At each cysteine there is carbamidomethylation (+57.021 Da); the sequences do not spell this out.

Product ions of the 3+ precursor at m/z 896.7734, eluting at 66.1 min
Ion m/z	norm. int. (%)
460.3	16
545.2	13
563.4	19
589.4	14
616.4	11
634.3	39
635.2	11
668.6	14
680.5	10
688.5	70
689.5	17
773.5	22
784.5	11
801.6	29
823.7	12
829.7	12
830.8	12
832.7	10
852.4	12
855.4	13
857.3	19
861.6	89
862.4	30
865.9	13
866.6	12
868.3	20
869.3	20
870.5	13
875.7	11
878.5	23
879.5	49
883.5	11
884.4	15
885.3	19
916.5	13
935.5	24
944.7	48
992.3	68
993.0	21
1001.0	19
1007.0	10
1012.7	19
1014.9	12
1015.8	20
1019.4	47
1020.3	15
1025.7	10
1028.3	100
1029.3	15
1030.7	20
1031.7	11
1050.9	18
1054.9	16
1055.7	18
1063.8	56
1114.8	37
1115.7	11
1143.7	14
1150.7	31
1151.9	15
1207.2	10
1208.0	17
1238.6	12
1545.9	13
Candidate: GDEGGFAPNLGSNEEALQTIVEAIEK
Conf.: 90%
Molecular formula: C115H182N30O44
Monoisotopic mass: 2687.2926 Da
Error: +2.1 ppm
Backbone bonds with an ion: 10 of 25
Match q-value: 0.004
Protein: Enolase (eno, P37869)
Protein positions: 203-228
Organism: Bacillus subtilis
Residues the ladder does not order: G1-F6, P8-A16, Q18-T19, E25-K26
Matched peaks:
  460.3 y4
  563.4 b6
  589.4 y5
  616.4 b7-H2O
  634.3 b7
  635.2 b7 isotope
  688.5 y6
  689.5 y6 isotope
  773.5 b16++
  784.5 y7-NH3
  801.6 y7
  935.5 b19-H2O++
  944.7 b19++
  992.3 b20-H2O++
  1001.0 b20++
  1012.7 y9-H2O
  1028.3 y19++
  1030.7 y9
  1031.7 y9 isotope
  1050.9 b21++
  1063.8 y20++
  1143.7 y10
  1150.7 b23++
  1207.2 b24++
  1545.9 b16

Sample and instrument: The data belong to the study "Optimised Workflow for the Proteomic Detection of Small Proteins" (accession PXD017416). Source species: Bacillus subtilis subsp. subtilis str. 168. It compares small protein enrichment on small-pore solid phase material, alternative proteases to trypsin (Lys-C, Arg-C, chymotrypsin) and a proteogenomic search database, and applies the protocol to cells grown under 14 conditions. The sample: strain: 168 trp+; material: cells (intracellular proteins); extract: Lys-C digest; method: LTQ Orbitrap Elite, CID. Digestion was done with trypsin. The spectra were recorded with CID fragmentation. Low-resolution MS/MS; allow 0.5 m/z on fragment masses.